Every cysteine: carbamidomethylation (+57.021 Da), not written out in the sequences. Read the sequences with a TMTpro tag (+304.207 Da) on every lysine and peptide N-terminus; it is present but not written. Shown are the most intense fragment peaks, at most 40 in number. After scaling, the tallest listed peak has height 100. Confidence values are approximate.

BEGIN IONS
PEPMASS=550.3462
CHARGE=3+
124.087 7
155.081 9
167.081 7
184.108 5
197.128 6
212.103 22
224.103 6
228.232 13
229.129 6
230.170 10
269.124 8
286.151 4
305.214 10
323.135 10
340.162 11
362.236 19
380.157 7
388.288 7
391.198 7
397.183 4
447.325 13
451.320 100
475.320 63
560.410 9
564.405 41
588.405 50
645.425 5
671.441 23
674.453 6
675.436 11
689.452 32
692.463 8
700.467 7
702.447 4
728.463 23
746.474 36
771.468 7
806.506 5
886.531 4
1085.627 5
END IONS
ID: GLLTGPNQLK
How sure: secure
Intensity explained: 82%; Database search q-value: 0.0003; Species: Python bivittatus
Matched peaks: {"internal GP": 155.081, "internal PN-CO": 184.108, "internal PN": 212.103, "internal GPN": 269.124, "intact tag": 305.214, "internal PNQ": 340.162, "b1": 362.236, "internal GPNQ": 397.183, "a2": 447.325, "y1": 451.320, "b2": 475.320, "a3": 560.410, "y2": 564.405, "b3": 588.405, "b4-H2O": 671.441, "y3-H2O": 674.453, "y3-NH3": 675.436, "b4": 689.452, "y3": 692.463, "b5-H2O": 728.463, "b5": 746.474, "y4": 806.506, "y5-NH3": 886.531, "b8": 1085.627}

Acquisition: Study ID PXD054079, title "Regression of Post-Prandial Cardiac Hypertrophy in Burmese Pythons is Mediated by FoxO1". Organism: Python bivittatus. Sample details: material: heart ventricle tissue; mixed: pooled feeding timepoints (TMT multiplex). Proteolysis: trypsin. The instrument was Q Exactive HF-X. Charge deconvolution was applied to those fragments whose charge was readable.